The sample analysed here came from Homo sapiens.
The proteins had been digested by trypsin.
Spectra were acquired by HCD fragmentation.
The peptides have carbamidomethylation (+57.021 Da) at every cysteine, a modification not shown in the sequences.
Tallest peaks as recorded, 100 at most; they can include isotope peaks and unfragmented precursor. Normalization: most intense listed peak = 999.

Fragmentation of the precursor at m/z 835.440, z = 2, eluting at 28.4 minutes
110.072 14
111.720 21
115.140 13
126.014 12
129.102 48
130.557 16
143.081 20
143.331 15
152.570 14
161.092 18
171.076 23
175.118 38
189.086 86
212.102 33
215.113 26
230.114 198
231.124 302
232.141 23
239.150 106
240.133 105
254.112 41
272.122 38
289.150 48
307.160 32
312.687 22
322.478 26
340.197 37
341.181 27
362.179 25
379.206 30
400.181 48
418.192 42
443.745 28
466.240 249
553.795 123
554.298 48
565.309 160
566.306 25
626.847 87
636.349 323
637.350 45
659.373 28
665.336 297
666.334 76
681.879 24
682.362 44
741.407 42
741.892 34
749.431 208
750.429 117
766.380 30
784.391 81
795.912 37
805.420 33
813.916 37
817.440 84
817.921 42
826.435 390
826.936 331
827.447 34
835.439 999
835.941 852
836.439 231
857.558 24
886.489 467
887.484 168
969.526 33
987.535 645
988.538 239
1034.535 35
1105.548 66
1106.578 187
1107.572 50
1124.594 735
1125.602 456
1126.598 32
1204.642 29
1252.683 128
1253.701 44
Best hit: TSTQKHTHLAVSFGR (0.99)
Modifications: none
Matched intensity: 84%
Cleavages seen: 12 of 14
Source protein: Immunoglobulin superfamily member 8 (IGSF8, Q969P0)
Residues: 190-204
Precursor neutral mass: 1668.865 Da
Annotation:
175.118 y1
232.141 y2
379.206 y3
466.240 y4
565.309 y5
636.349 y6
749.431 y7
886.489 y8
443.745 y8(2+)
987.535 y9
1124.594 y10
1252.683 y11
626.847 y11(2+)
741.407 y13(2+)
189.086 b2
418.192 b4
784.391 b7
1034.535 b9
1204.642 b11
215.113 y2-NH3
362.179 y3-NH3
969.526 y9-H2O
1106.578 y10-H2O
553.795 y10-H2O(2+)
681.879 y12-H2O(2+)
682.362 y12-NH3(2+)
171.076 b2-H2O
272.122 b3-H2O
400.181 b4-H2O
665.336 b6-H2O
766.380 b7-H2O
161.092 a2
826.435 prec-H2O(2+)
835.439 prec(2+)
212.102 internal TQ-H2O
230.114 internal TQ
110.072 immonium H
554.298 y10-H2O(2+) isotope
637.350 y6 isotope
666.334 b6-H2O isotope
750.429 y7 isotope
826.936 prec-H2O(2+) isotope
835.941 prec(2+) isotope
836.439 prec(2+) 2nd isotope
988.538 y9 isotope
1107.572 y10-H2O isotope
1125.602 y10 isotope
1126.598 y10 2nd isotope